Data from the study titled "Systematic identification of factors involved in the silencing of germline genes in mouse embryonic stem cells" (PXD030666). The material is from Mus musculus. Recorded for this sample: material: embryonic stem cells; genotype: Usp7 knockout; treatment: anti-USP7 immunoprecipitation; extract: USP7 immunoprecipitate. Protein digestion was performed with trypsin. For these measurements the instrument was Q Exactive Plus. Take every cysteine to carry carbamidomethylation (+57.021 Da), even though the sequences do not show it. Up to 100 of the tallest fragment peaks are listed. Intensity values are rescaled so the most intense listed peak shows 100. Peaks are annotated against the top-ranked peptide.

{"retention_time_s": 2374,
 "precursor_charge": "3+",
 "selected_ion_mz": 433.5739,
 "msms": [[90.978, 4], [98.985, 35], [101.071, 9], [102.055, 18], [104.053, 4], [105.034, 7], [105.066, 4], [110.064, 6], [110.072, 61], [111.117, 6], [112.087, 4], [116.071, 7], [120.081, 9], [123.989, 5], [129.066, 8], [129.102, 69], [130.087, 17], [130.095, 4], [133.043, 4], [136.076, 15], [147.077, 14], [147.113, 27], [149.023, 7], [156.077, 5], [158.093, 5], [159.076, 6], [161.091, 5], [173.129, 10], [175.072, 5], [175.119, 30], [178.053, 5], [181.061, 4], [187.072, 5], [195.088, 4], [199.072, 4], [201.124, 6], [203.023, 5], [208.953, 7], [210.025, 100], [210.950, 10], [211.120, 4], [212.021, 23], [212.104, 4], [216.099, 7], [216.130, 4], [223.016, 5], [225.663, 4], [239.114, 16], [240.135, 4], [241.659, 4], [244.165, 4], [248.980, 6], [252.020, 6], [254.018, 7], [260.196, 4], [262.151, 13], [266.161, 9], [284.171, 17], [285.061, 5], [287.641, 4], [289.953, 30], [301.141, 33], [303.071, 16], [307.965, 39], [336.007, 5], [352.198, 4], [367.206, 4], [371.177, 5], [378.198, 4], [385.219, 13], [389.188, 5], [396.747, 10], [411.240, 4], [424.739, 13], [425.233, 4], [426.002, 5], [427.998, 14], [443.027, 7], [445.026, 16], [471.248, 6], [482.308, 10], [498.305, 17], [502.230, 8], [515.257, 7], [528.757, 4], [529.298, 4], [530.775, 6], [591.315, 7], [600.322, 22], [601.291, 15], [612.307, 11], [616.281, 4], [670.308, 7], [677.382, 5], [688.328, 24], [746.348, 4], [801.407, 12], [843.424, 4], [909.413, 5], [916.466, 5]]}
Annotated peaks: 102.055 E immonium | 110.072 H immonium | 112.087 R-NH3 immonium | 129.102 y1-H2O | 130.087 y1-NH3 | 147.113 y1 | 173.129 a2 | 201.124 b2 | 266.161 y2-H2O | 284.171 y2 | 352.198 internal-LTH | 367.206 y3-H2O | 385.219 y3 | 498.305 y4 | 591.315 y10-H2O++ | 600.322 y10++ | 601.291 b5 | 670.308 b6-H2O | 688.328 b6 | 801.407 b7
Possible sequences: {"VTREDSLLTHK": "almost certain"}
Mods: none
Molecular formula: C55H95N17O19
Precursor error: +0.7 ppm
Intensity explained: 32%
Cleavages seen: 8 of 10
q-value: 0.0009
Precursor neutral mass: 1297.700 Da